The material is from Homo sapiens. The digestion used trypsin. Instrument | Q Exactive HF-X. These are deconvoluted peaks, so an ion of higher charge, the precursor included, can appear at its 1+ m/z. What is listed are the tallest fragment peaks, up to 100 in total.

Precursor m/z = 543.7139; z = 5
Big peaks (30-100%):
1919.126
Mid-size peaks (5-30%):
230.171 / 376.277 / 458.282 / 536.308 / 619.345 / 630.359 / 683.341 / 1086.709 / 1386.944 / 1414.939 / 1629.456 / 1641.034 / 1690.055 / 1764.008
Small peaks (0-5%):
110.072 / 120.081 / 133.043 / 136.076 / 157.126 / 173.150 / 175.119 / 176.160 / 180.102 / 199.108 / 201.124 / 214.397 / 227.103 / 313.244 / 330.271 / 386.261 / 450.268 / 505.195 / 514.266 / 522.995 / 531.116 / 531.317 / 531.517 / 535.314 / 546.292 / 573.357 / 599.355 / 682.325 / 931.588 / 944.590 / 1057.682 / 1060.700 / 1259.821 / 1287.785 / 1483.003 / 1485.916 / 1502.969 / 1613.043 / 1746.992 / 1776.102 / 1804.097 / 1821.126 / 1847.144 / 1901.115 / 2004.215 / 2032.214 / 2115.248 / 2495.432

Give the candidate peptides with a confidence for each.
GGDK[TMT6plex]K[TMT6plex]LK[TMT6plex]PEYDIM[Oxidation]C[Carbamidomethyl]K[TMT6plex]
Reliability: 99%

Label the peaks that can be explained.
immonium C(cam) (133.043); immonium Y (136.076); internal PE-CO (199.108); internal PE (227.103); intact tag (230.171); y1+ (376.277); internal PEYD (505.195); y2+ (536.308); y3-CH4SO+ (619.345); y3+ (683.341); b5+ (944.590); b6+ (1057.682); a7+ (1386.944); b7+ (1414.939); a9+ (1613.043); b9+ (1641.034); a10+ (1776.102); b10+ (1804.097); b11-H2O+ (1901.115); b11+ (1919.126); a12+ (2004.215); b12+ (2032.214); b13-CH4SO+ (2115.248)

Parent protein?
Obg-like ATPase 1 (OLA1, Q9NTK5), residues 174 to 188.